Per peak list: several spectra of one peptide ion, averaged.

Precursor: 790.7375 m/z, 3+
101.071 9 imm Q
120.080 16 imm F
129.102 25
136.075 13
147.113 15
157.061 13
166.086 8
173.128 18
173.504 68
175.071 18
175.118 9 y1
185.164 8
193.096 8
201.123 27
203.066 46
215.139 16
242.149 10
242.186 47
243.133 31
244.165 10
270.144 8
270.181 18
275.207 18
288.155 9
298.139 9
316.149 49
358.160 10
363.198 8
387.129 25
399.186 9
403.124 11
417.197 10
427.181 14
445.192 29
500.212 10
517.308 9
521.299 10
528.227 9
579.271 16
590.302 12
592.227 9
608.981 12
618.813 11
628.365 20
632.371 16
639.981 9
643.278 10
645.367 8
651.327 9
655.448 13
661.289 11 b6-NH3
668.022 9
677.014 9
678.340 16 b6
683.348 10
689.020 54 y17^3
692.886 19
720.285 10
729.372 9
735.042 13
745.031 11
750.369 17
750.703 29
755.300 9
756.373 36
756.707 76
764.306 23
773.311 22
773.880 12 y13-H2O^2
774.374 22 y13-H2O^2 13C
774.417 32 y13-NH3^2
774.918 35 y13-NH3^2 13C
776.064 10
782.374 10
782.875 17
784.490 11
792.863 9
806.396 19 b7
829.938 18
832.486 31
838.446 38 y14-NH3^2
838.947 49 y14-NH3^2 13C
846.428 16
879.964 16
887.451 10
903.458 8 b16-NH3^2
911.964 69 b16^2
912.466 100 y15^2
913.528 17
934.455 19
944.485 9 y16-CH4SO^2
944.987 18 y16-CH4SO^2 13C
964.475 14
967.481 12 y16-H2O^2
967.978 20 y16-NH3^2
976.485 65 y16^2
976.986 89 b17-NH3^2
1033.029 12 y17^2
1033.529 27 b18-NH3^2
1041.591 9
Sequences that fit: {"FSAIQMQLKQSTC[Carbamidomethyl]EAVM[Oxidation]ILR": "weak", "FSAIQM[Oxidation]QLKQSTC[Carbamidomethyl]EAVMILR": "very weak"}
Same sequence; the site is what is uncertain.
Species: Homo sapiens

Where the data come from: The sample was obtained from Homo sapiens. Dissociation method: HCD.